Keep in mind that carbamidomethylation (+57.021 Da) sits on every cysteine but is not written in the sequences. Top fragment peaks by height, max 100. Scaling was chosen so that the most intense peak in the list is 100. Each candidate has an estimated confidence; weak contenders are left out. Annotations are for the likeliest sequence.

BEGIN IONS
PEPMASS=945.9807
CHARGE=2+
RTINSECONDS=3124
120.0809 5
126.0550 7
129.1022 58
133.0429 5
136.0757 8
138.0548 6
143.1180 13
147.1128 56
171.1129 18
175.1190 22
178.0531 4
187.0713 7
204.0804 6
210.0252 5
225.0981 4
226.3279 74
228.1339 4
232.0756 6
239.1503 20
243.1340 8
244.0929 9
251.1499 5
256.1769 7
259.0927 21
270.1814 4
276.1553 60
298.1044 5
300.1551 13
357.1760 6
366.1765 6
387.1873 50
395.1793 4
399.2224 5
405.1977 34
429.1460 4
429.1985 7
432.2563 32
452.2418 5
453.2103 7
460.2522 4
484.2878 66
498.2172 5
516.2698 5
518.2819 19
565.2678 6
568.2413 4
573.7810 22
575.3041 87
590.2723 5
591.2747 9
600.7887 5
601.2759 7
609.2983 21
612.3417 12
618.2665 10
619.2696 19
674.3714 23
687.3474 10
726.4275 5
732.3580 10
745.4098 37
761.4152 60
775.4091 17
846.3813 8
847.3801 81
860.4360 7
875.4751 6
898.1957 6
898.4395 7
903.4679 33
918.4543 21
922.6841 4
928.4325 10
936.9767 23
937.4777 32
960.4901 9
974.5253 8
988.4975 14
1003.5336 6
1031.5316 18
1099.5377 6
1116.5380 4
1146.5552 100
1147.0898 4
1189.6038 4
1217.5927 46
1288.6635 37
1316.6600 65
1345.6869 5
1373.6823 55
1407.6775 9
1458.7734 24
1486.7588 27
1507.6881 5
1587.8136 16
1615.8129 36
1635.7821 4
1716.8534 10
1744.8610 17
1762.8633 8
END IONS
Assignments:
- y(1)-H2O, 129.1022
- imm. Y, 136.0757
- internal AV-CO, 143.1180
- y(1), 147.1128
- internal AV, 171.1129
- internal AD, 187.0713
- internal AVG, 228.1339
- b(2)-NH3, 239.1503
- internal LE, 243.1340
- internal DQ, 244.0929
- b(2), 256.1769
- internal EE, 259.0927
- internal VGL, 270.1814
- y(2), 276.1553
- internal GLE, 300.1551
- internal IDQ, 357.1760
- y(3)-H2O, 387.1873
- internal VGLE, 399.2224
- y(3), 405.1977
- internal GLEE, 429.1985
- b(4), 484.2878
- b(9) 2+, 516.2698
- y(4), 518.2819
- b(10)-NH3 2+, 565.2678
- b(10) 2+, 573.7810
- y(5), 575.3041
- b(11)-NH3 2+, 600.7887
- b(11) 2+, 609.2983
- b(5), 612.3417
- y(6), 674.3714
- b(13) 2+, 687.3474
- y(7), 745.4098
- b(6), 775.4091
- y(8), 860.4360
- a(7), 875.4751
- b(7), 903.4679
- prec-H2O 2+, 936.9767
- prec-H2O 2+ isotope, 937.4777
- b(8), 960.4901
- y(10), 988.4975
- a(9), 1003.5336
- b(9), 1031.5316
- b(10), 1146.5552
- a(11), 1189.6038
- b(11), 1217.5927
- a(12), 1288.6635
- b(12), 1316.6600
- a(13), 1345.6869
- b(13), 1373.6823
- y(13), 1407.6775
- a(14), 1458.7734
- b(14), 1486.7588
- a(15), 1587.8136
- b(15), 1615.8129
- y(15), 1635.7821
- a(16), 1716.8534
- b(16), 1744.8610
Putative peptide: VRIDQYQGADAVGLEEK, 0.99
PTMs: none
Calculated monoisotopic mass: 1889.9483 Da
Error: -0.8 ppm
Explained intensity: 72%
Bond coverage: 14 of 16
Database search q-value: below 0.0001
Species: Rattus norvegicus

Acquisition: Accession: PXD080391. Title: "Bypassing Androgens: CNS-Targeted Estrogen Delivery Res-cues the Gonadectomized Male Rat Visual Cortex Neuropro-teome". The sample was obtained from Rattus norvegicus. Experimental condition: strain: Brown Norway; material: visual cortex. The protein sample was treated with trypsin for digestion. Acquisition instrument: Orbitrap Exploris 480.